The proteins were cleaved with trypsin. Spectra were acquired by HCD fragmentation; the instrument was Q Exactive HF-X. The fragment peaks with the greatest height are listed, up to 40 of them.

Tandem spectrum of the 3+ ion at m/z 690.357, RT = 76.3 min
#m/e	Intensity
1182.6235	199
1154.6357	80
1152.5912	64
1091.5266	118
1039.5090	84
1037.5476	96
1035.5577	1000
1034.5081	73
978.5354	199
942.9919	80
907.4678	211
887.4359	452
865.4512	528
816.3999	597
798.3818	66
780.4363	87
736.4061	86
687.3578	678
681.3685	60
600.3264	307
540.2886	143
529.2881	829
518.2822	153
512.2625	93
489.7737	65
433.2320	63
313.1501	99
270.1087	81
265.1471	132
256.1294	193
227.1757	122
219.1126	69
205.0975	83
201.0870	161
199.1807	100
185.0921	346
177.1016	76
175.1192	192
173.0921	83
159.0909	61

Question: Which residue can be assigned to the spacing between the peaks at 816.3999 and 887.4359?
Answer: Taking the difference yields 71.0360, in agreement with alanine (A), residue mass 71.0371.

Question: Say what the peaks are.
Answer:
159.0909,imm. W
173.0921,int(AE-CO)
175.1192,y1
177.1016,int(GF-CO)
185.0921,b2
201.0870,int(AE)
205.0975,int(GF)
219.1126,int(FA)
256.1294,b3
265.1471,y4²⁺
313.1501,b4
433.2320,b9²⁺
489.7737,b10²⁺
512.2625,y4-NH3
518.2822,b11²⁺
529.2881,y4
540.2886,b6
600.3264,y5
687.3578,y6
736.4061,b8
798.3818,y7-H2O
816.3999,y7
865.4512,b9
887.4359,y8
907.4678,y17²⁺
942.9919,y18²⁺
978.5354,b10
1034.5081,y9
1035.5577,b11
1091.5266,y10
1154.6357,a12
1182.6235,b12

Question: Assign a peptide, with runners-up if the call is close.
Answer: (+42.01)-AAAGARPVELGFAESAPAWR
Certainty: 99%
Runners-up: none close

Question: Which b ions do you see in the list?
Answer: b2, b3, b4, b6, b8, b9, b10, b11 and b12.

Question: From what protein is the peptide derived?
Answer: Programmed cell death protein 2 (PDCD2, Q16342), residues 2 to 21.